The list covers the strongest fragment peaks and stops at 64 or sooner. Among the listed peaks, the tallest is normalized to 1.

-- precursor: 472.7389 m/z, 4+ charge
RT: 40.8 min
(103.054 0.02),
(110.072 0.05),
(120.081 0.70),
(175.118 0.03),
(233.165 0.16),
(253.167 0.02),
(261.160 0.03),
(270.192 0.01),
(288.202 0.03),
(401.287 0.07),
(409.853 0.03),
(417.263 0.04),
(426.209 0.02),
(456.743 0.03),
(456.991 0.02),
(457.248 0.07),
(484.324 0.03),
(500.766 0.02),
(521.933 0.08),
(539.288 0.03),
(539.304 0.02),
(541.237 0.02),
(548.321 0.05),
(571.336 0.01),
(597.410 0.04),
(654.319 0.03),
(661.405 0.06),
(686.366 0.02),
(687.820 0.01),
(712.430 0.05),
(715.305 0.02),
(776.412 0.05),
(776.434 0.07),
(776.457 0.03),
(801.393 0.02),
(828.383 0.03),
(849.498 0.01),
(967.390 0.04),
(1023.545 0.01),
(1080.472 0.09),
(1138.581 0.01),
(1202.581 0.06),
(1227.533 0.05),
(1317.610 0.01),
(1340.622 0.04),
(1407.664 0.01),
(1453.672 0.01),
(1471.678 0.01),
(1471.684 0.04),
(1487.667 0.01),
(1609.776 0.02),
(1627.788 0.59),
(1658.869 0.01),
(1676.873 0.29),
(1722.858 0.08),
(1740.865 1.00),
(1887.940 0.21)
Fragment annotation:
- 110.072: immonium H
- 120.081: immonium F
- 175.118: y1
- 233.165: a2
- 261.160: b2
- 270.192: y2-H2O
- 288.202: y2
- 401.287: y3
- 409.853: b11 3+
- 417.263: b3
- 426.209: int RPGD
- 456.743: precursor-CH4SO 4+
- 456.991: precursor-CH4SO 4+ iso1
- 457.248: y7 2+
- 484.324: y4-CH4SO
- 500.766: y8 2+
- 548.321: y4
- 571.336: b5
- 597.410: y5-CH4SO
- 661.405: y5
- 686.366: b6
- 687.820: y12 2+
- 712.430: y6-CH4SO
- 776.434: y6
- 801.393: b7
- 849.498: y7-CH4SO
- 1138.581: y10-CH4SO
- 1202.581: y10
- 1227.533: b11
- 1317.610: y11
- 1340.622: b12
- 1453.672: y13-H2O
- 1471.684: y13
- 1487.667: b13
- 1609.776: y14-H2O
- 1627.788: y14
- 1676.873: y15-CH4SO
- 1722.858: y15-H2O
- 1740.865: y15
- 1887.940: precursor
Best match: FLRPGDDSSHDLM[Oxidation]LLR
Conf.: 0.99
Modified residues: oxidation on M13
Formula: C81H130N24O26S
Calculated monoisotopic mass: 1886.9309 Da
Error: -2.3 ppm
Explained intensity: 89%
Observed mass: 1886.926 Da

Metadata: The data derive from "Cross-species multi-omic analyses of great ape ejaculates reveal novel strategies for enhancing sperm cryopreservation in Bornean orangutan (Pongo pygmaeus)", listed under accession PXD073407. Species listed for the study: Pan troglodytes and Pongo pygmaeus. Sample conditions: material: seminal plasma. Digestion: trypsin. Data were collected on Orbitrap Fusion.